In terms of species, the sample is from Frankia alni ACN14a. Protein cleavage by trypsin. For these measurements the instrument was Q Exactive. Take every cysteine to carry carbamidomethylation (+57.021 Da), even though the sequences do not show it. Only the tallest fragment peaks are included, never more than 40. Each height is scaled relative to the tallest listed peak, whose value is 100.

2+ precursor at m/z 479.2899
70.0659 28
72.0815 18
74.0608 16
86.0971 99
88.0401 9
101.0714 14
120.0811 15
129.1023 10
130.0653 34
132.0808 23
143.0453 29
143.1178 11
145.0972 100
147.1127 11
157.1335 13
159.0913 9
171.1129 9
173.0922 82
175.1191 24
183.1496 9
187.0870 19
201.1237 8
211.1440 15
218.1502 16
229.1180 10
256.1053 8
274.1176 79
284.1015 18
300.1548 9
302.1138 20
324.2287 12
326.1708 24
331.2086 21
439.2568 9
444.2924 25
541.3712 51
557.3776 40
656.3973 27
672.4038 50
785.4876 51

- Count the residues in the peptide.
  The peptide is 9 residues long.

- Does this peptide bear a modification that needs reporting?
  None.

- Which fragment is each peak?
  Imm-V (72.0815) | a_1 (74.0608) | Imm-L/I (86.0971) | Imm-D (88.0401) | int. LG-CO (143.1178) | a_2 (145.0972) | int. LG (171.1129) | b_2 (173.0922) | y_1 (175.1191) | int. LD-CO (201.1237) | int. LD (229.1180) | int. ALD (300.1548) | y_3 (331.2086) | y_4 (444.2924) | y_5 (557.3776) | y_6 (672.4038) | y_7 (785.4876)

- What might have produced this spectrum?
  TALDLLGVR, near certain

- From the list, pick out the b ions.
  b2.

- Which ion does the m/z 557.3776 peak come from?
  The m/z 557.3776 peak is y_5, meaning the last 5 residues (LLGVR), charge 1+.